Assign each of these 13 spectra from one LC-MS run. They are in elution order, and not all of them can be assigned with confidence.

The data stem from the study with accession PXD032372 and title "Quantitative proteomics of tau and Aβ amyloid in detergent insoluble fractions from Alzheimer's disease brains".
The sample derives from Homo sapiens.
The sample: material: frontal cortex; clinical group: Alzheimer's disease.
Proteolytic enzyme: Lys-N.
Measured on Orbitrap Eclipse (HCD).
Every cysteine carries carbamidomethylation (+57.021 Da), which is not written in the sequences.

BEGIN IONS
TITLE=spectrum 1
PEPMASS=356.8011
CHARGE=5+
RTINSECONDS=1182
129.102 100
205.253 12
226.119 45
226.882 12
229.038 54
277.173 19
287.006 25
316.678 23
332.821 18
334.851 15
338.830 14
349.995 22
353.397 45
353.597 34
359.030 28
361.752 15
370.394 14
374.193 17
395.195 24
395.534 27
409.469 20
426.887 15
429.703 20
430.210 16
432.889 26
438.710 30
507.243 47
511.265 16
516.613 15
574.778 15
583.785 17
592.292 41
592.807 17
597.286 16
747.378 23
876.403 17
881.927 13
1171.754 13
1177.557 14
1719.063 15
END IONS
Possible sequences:
#1 KNIKLGIHEDSQNRK (fairly high, 90%)
Species: Homo sapiens
Peaks accounted for: 129.102: y1-H2O; 507.243: y8++; 226.119: b2-NH3; 353.397: precursor-NH3^5; 592.292: y10++; 353.597: precursor-NH3^5 M+1; 438.710: y7++; 432.889: y11+++; 395.195: y10+++; 747.378: y6; 316.678: y5++; 429.703: y7-H2O++; 876.403: y7; 374.193: y6++; 583.785: y10-NH3++

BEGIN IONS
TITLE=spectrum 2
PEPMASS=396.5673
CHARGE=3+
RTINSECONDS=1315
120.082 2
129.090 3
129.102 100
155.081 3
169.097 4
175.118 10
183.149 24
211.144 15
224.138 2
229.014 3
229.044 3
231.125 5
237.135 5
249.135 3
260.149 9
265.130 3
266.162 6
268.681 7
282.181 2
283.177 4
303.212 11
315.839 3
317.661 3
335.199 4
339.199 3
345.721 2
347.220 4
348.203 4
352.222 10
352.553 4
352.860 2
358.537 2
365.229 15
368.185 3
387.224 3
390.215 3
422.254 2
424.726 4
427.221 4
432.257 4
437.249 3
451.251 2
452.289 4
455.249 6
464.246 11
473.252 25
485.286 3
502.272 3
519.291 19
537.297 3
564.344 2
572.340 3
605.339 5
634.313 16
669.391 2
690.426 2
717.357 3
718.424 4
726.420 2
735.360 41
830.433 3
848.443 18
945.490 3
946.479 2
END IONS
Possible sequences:
#1 KHVPGPGKPALS (fairly high, 90%)
Species: Homo sapiens
Peaks accounted for: 365.229: b3; 266.162: b2; 335.199: y7++; 348.203: b3-NH3; 347.220: b3-H2O; 572.340: y6; 485.286: b10++; 502.272: b5-NH3; 249.135: b2-NH3; 387.224: y4; 726.420: y8; 669.391: y7

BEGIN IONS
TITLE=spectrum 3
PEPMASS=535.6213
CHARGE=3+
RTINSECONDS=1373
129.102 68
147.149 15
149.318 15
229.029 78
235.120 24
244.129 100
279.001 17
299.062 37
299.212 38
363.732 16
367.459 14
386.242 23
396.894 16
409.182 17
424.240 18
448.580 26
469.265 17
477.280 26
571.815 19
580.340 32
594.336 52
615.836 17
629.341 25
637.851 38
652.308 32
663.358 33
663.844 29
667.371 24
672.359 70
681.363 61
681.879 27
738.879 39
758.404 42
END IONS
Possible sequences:
#1 KRLQVEQAPHSSPGA (fairly high, 90%)
Species: Homo sapiens
Peaks accounted for: 244.129: y3; 672.359: b12-H2O++; 681.363: b12++; 594.336: b10++; 758.404: b14++; 738.879: y14++; 637.851: b11++; 652.308: y7; 477.280: b8++; 629.341: b11-NH3++; 235.120: internal PH; 409.182: internal PHSS

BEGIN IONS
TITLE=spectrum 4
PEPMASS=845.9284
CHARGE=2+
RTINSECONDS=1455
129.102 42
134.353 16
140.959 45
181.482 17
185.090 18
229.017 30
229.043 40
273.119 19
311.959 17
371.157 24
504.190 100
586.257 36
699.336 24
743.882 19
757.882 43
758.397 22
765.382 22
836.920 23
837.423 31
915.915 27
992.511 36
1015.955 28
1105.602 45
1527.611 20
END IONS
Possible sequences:
#1 KVAEAHENIIHGSGATG (fairly high, 90%)
Species: Homo sapiens
Peaks accounted for: 1105.602: b10; 757.882: b15++; 586.257: y7; 992.511: b9; 837.423: precursor-H2O++ M+1; 699.336: y8; 836.920: precursor-H2O++; 765.382: b7; 273.119: internal GSGA

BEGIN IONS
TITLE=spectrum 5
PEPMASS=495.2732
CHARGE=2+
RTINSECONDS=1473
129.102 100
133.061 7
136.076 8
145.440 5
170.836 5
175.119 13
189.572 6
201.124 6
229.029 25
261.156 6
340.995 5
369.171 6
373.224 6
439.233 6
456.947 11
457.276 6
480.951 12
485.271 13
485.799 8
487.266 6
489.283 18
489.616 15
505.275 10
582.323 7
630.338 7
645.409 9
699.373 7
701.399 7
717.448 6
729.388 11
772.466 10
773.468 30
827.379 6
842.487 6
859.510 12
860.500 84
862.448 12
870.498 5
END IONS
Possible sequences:
#1 KGEAVPFKN (fairly high, 90%)
Species: Homo sapiens
Peaks accounted for: 485.271: b5; 729.388: b7; 505.275: y4; 701.399: a7; 582.323: b6; 133.061: y1; 261.156: y2; 457.276: a5; 487.266: y4-H2O; 369.171: b4-NH3

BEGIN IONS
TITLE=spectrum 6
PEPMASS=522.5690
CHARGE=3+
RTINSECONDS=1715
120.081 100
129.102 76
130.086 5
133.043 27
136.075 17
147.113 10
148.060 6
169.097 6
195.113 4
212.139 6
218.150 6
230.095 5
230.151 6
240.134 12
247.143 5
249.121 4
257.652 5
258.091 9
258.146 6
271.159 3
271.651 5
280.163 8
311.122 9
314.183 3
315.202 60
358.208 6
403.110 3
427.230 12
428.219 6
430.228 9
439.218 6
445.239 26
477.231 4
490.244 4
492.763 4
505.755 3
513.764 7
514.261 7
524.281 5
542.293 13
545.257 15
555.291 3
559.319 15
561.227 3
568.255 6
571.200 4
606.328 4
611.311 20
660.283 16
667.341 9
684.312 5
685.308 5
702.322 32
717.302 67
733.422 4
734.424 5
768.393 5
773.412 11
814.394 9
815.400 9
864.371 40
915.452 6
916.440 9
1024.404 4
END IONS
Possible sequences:
#1 KTQSPCFGDDDPAK (high, 99%)
Species: Homo sapiens
Peaks accounted for: 120.081: immonium F; 129.102: y1-H2O; 717.302: y7; 315.202: y3; 864.371: y8; 702.322: b6; 133.043: immonium C(cam); 445.239: b4; 660.283: y6; 545.257: y5; 542.293: b5; 427.230: b4-H2O; 147.113: y1; 430.228: y4; 258.091: internal PC; 212.139: b2-H2O; 358.208: b3; 218.150: y2; 169.097: internal PA; 230.151: b2; 524.281: b5-H2O; 130.086: y1-NH3; 230.095: internal PC-CO; 684.312: b6-H2O; 271.651: b5++; 1024.404: y9; 403.110: internal GDDD; 561.227: y10++

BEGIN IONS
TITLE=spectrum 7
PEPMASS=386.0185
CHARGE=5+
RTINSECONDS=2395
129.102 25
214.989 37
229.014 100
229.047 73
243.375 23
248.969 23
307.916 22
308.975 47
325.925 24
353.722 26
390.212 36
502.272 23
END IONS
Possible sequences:
#1 KKHQALQAEIAGHEPRI (low, 60%)
Peaks accounted for: 390.212: y7++; 353.722: b6++; 129.102: b2++; 502.272: y9-H2O++

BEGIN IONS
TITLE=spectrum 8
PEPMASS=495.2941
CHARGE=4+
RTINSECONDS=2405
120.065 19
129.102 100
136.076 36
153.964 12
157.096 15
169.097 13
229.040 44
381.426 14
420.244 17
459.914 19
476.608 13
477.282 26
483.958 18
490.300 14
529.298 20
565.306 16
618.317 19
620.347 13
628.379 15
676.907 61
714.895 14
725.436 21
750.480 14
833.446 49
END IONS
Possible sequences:
#1 KGETLPPVGVNRNRIKVT (low, 60%)
Peaks accounted for: 676.907: y12++; 725.436: y13++; 529.298: b5; 120.065: y1; 483.958: y13+++; 628.379: y11++; 169.097: b2-NH3

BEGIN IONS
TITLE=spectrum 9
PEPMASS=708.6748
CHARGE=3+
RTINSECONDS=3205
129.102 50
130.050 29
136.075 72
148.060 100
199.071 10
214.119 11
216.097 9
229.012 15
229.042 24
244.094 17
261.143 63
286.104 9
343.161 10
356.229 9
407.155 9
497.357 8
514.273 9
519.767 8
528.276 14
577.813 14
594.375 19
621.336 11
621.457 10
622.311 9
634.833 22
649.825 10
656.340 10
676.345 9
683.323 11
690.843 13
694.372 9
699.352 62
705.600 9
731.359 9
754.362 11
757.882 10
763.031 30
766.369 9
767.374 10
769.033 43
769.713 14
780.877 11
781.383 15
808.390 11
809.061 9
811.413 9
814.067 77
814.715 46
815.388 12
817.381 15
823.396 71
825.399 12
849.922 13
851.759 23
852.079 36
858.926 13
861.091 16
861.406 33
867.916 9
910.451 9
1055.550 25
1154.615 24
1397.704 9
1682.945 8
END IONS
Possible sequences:
#1 KQVKDNENVVNEYSSELE (high, 99%)
Species: Homo sapiens
Peaks accounted for: 148.060: y1; 136.075: immonium Y; 261.143: y2; 699.352: b12++; 130.050: y1-H2O; 1055.550: b9; 1154.615: b10; 634.833: b11++; 781.383: b13++ M+1; 528.276: b9++; 577.813: b10++; 690.843: b12-NH3++; 825.399: b7-NH3; 815.388: b14-H2O++; 780.877: b13++; 343.161: internal ENV; 407.155: internal NEY; 1397.704: b12; 356.229: b3; 867.916: b15++; 519.767: b9-NH3++

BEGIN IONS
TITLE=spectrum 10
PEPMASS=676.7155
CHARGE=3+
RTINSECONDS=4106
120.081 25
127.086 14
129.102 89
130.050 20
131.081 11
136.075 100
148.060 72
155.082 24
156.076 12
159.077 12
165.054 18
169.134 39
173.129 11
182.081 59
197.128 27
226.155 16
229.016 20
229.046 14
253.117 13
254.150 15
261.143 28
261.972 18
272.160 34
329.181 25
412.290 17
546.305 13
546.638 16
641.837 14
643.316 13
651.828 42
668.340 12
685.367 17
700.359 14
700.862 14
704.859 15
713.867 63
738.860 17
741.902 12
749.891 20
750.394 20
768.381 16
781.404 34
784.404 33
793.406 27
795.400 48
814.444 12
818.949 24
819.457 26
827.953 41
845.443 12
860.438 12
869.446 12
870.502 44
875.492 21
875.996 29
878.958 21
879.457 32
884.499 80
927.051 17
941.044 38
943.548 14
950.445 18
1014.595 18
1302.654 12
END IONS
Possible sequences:
#1 KIKGEELSEANVRLSLLE (fairly high, 90%)
Species: Homo sapiens
Peaks accounted for: 884.499: b16++; 148.060: y1; 827.953: b15++; 941.044: b17++; 875.996: b16-NH3++; 261.143: y2; 819.457: b15-NH3++; 818.949: b15-H2O++; 875.492: b16-H2O++; 130.050: y1-H2O; 1014.595: y9; 943.548: y8

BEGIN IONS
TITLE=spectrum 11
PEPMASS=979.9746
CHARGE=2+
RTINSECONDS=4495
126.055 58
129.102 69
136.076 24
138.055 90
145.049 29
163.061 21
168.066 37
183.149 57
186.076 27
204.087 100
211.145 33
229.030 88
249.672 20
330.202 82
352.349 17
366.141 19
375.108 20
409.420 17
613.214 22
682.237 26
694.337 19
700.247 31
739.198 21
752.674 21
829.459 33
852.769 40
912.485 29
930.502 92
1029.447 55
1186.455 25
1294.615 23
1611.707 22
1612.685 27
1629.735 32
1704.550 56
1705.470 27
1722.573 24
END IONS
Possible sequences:
#1 KSVQLSWTPGDDNNSPIT (low, 60%)
Peaks accounted for: 930.502: b8; 330.202: y3; 1029.447: y10; 829.459: b7; 1629.735: b15; 912.485: b8-H2O

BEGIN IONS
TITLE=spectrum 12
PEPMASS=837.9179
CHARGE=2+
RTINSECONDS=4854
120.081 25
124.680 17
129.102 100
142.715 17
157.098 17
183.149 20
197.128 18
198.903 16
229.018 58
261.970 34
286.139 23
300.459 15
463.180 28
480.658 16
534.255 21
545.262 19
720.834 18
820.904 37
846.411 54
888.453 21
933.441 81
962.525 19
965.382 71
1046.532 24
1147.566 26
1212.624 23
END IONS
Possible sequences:
#1 GVEIETISPGDGRTFP (fairly high, 90%)
Species: Homo sapiens
Peaks accounted for: 129.102: a2; 933.441: y9; 846.411: y8; 1147.566: y11; 120.081: immonium F; 1046.532: y10; 286.139: b3; 157.098: b2

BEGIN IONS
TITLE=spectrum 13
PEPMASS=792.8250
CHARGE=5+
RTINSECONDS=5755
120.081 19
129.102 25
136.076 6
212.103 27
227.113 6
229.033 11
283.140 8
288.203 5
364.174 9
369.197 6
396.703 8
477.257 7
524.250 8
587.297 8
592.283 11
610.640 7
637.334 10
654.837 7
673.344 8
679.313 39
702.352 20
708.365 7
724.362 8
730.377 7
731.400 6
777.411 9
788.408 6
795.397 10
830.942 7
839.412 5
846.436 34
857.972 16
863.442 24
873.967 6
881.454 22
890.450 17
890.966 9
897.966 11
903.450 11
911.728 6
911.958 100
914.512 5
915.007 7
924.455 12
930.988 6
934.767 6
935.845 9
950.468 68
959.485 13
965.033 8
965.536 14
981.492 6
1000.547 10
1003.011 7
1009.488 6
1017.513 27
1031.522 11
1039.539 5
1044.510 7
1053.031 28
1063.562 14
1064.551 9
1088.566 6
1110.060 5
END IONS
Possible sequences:
#1 KDRVKSLQTDSSNTDTALATLEEALSEKERIIERL (low, 60%)
Peaks accounted for: 857.972: y14++; 965.536: y16++ M+1; 924.455: b17++; 1000.547: y17++; 965.033: y16++; 673.344: b12++; 730.377: b13++; 915.007: y15++ M+1; 914.512: y15++; 288.203: y2